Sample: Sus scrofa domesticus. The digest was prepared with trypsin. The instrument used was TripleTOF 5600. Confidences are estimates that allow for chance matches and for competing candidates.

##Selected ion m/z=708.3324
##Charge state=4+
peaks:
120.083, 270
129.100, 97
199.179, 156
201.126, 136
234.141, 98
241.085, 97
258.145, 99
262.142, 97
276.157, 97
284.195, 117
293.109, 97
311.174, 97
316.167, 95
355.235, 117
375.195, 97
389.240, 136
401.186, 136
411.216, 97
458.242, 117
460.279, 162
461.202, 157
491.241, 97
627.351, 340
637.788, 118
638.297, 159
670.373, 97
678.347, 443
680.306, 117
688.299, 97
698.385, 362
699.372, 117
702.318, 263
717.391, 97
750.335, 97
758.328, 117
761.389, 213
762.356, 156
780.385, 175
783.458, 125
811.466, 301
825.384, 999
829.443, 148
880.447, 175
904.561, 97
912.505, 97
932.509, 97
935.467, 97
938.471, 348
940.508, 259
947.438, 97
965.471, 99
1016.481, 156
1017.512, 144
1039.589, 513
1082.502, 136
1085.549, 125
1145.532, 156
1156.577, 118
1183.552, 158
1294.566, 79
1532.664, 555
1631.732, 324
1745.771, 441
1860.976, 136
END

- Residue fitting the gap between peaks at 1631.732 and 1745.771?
  With a residue mass of 114.043, asparagine (N) matches the gap of 114.039.

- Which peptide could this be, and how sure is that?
  GLLSHQHQDEEEEVNFLM(ox)SMALEK
Match probability: 0.98
Other candidates: -

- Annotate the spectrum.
  276.157: y2, 389.240: y3, 460.279: y4, 678.347: y6, 825.384: y7, 938.471: y8, 1085.549: y9, 284.195: b3, 1016.481: b9, 1145.532: b10, 637.788: b11++, 702.318: b12++, 1532.664: b13, 1631.732: b14, 1745.771: b15, 258.145: y2-H2O, 761.389: y7-CH4SO, 758.328: b13-NH3++, 316.167: internal-MAL, 120.083: F immonium